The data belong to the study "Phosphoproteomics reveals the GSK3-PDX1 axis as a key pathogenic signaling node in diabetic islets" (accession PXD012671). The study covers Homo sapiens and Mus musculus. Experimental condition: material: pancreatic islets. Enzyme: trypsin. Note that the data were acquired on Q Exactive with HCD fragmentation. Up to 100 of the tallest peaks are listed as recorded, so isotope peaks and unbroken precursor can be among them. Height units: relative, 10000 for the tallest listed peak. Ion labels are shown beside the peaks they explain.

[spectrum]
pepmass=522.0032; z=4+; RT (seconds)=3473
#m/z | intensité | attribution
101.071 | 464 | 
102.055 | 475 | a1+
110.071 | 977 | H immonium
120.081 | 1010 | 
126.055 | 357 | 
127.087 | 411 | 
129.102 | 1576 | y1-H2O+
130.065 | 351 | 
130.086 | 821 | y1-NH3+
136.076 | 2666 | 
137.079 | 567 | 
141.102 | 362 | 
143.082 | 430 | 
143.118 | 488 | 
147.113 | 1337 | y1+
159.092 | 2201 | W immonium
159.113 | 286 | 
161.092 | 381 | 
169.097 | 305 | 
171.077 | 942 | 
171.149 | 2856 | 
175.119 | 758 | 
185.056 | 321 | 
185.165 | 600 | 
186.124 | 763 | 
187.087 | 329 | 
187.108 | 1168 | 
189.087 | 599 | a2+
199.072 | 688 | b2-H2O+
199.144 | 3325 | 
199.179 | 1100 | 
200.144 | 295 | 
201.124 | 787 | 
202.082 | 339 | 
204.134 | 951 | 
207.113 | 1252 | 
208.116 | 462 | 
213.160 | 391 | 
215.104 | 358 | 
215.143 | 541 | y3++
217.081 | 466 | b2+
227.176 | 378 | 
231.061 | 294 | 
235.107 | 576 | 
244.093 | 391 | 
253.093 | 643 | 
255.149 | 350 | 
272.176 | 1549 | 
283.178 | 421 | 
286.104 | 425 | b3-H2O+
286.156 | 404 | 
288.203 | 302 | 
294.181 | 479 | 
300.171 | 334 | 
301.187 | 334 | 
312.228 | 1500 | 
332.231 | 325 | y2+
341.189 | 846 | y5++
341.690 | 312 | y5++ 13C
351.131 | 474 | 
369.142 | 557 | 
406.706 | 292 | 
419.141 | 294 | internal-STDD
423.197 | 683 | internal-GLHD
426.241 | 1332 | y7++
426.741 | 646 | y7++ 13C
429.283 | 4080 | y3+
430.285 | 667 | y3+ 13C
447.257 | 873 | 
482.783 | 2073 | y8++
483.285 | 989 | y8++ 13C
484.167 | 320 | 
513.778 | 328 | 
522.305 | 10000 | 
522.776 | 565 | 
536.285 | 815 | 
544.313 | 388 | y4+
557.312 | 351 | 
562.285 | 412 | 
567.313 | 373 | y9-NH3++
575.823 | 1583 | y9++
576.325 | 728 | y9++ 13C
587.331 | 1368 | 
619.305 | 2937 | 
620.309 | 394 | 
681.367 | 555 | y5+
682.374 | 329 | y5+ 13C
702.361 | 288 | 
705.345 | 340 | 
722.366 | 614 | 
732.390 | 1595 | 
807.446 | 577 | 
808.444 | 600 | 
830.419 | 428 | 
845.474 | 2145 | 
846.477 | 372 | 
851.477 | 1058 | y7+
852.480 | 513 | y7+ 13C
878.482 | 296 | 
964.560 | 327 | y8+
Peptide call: ESSTDDSNVWIGLHDPK[Carbamidomethyl]K (confidence 65%); else ESSTDDSNVWIGLHDPKK[Carbamidomethyl] (confidence 5%)
The fragments leave the site open.